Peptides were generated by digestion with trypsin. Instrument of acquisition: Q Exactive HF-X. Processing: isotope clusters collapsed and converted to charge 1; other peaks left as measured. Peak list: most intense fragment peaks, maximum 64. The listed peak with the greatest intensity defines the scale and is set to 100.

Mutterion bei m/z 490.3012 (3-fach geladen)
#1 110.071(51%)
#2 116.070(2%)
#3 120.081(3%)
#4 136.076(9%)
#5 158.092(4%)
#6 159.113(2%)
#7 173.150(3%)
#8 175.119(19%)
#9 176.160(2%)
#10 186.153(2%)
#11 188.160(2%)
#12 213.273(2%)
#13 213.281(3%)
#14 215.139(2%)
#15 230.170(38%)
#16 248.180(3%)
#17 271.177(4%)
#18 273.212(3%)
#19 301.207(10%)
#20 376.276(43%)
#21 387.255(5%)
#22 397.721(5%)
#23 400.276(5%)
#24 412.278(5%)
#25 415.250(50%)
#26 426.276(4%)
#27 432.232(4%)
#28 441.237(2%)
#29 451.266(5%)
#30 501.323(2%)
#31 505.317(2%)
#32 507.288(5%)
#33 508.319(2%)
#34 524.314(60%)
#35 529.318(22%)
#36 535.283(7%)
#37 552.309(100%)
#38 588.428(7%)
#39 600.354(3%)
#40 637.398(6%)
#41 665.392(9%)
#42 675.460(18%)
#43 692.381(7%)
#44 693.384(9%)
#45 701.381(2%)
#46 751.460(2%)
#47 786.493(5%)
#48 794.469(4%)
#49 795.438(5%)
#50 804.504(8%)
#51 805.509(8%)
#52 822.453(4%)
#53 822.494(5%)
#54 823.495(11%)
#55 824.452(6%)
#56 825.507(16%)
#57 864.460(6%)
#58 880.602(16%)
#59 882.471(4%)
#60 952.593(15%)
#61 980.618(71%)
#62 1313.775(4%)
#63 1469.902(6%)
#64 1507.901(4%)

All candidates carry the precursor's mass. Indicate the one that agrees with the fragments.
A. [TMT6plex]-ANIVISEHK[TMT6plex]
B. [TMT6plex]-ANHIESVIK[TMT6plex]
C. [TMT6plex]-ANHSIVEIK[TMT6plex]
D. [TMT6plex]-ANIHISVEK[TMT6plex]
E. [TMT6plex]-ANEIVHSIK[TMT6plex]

B, i.e. [TMT6plex]-ANHIESVIK[TMT6plex]. b and y ions with a match: 3 for A, 10 for B, 4 for C, 6 for D and 3 for E.

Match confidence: confident
Annotation: 110.071 -> imm(H) | 230.170 -> cleaved tag | 273.212 -> a1+ | 301.207 -> b1+ | 376.276 -> y1+ | 387.255 -> a2+ | 397.721 -> b5++ | 415.250 -> b2+ | 432.232 -> b6-H2O++ | 441.237 -> b6++ | 524.314 -> a3+ | 535.283 -> b3-NH3+ | 552.309 -> b3+ | 588.428 -> y3+ | 637.398 -> a4+ | 665.392 -> b4+ | 675.460 -> y4+ | 786.493 -> y5-H2O+ | 804.504 -> y5+